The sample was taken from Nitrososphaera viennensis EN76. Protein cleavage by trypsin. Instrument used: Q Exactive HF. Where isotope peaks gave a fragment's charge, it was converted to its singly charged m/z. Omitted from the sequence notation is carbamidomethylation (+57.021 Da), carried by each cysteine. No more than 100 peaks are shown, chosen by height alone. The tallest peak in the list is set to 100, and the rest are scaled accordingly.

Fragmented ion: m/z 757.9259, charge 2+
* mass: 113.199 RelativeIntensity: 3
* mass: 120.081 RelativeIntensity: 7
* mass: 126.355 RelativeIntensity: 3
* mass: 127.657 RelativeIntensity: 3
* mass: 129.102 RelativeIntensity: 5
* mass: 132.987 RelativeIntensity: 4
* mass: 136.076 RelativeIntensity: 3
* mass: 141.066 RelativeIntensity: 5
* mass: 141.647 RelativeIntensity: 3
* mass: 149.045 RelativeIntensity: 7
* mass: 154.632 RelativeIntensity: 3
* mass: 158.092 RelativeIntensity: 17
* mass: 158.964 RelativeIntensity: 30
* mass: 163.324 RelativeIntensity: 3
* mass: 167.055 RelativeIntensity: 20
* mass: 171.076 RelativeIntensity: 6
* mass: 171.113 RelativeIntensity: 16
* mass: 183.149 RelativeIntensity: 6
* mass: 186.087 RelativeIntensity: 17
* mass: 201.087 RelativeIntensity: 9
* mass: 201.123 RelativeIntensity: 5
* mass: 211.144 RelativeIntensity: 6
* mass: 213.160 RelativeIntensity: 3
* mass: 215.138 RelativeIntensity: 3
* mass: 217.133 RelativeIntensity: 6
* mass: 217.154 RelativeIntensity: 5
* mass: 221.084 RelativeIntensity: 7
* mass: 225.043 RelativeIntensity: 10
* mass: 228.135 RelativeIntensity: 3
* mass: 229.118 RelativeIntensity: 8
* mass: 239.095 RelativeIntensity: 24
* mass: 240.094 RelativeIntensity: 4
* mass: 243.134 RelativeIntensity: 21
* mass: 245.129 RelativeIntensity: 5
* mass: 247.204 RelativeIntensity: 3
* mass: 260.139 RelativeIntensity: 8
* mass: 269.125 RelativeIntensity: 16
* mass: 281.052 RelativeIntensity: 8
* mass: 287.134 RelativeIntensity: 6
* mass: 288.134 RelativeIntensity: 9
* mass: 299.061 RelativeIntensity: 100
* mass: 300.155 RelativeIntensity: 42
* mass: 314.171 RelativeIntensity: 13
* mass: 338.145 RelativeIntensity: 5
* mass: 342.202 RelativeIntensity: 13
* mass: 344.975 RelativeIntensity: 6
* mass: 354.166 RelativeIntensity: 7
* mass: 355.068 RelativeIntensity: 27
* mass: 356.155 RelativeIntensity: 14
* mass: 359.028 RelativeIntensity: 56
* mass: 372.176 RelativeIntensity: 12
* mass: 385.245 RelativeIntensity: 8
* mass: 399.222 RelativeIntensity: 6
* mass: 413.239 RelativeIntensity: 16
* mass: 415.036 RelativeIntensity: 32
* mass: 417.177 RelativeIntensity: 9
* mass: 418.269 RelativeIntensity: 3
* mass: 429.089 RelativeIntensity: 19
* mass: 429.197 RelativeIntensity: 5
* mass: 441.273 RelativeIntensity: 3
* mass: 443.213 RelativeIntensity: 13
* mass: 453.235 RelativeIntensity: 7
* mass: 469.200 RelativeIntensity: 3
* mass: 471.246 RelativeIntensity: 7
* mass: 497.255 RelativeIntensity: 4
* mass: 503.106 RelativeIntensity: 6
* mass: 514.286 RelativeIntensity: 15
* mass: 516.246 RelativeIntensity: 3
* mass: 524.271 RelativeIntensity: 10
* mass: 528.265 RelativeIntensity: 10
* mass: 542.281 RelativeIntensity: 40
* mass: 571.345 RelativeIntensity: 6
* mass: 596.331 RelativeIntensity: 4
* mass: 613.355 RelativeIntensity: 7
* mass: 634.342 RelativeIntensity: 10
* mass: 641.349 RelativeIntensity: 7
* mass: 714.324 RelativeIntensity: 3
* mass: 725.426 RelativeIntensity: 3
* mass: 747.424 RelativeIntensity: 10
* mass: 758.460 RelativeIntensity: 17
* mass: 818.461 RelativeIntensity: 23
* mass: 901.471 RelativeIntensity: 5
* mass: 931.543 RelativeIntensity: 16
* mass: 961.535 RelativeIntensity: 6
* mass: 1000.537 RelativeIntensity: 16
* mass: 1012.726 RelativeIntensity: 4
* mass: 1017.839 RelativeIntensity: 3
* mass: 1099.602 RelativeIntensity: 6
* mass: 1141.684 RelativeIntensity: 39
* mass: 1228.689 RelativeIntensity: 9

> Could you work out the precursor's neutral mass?
1513.837 Da. Working: subtract the proton mass 1.00728 from the m/z, then multiply by 2.

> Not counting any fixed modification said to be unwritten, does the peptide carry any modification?
No modification to report.

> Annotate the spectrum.
  418.269 y4
  634.342 y6 +SE
  747.424 y7 +L
  818.461 y8 +A
  931.543 y9 +L
  1141.684 y11 +PL
  571.345 y11++
  186.087 b2 +NA
  287.134 b3 +T
  129.102 y1-H2O
  201.123 y2-NH3
  269.125 b3-H2O
  356.155 b4-H2O
  158.092 a2

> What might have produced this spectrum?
{"NATSPLLALSEVTAK": "99%"}